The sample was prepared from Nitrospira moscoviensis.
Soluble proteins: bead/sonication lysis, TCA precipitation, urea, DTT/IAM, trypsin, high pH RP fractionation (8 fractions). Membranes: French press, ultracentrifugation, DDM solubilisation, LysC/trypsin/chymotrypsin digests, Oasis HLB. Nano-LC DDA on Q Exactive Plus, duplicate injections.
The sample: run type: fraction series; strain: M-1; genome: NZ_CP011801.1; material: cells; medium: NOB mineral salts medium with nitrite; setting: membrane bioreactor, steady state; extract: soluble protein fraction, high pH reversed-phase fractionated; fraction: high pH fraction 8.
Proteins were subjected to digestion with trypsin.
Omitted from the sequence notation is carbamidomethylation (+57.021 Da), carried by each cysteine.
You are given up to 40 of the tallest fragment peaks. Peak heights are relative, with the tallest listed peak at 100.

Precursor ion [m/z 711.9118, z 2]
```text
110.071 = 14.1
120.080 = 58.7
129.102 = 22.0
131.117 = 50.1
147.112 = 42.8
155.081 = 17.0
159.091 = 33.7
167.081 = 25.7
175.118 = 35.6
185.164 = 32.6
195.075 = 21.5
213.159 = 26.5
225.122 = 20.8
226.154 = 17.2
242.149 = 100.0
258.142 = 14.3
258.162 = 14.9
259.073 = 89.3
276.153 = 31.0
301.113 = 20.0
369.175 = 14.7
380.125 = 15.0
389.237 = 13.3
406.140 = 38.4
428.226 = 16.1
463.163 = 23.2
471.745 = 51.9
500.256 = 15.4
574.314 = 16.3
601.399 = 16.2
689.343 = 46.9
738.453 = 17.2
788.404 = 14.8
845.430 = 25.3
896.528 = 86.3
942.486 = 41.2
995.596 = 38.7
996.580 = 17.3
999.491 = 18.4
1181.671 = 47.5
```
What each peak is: y1 (175.12), y5 (601.40), y6 (738.45), y8 (896.53), y9 (995.60), y10 (1181.67), b2 (242.15), b3 (428.23), b2-NH3 (225.12), int(VGT) (258.14), imm. H (110.07), imm. W (159.09)
Peptide matches:
#1 LQWVGTHSILLR	0.99
Elemental formula: C66H107N19O16; Precursor mass error: -3.7 ppm; Explained intensity: 35%; Cleavages seen: 6 of 11; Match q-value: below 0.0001; Protein: Nuclear transport factor 2 family protein (NITMOv2_4187, A0A0K2GIX1); Organism: Nitrospira moscoviensis; Measured neutral mass: 1421.809 Da; Order taken from the database: L1-Q2, G5-T6, S8-L11
Looks chimeric with: QM[Oxidation]FGPGVDNAIEK, 2+, precursor 711.34. Ions: y1 (147.11), y2 (276.15), y3 (389.24), y5 (574.31), y6 (689.34), y8 (845.43), y9 (942.49)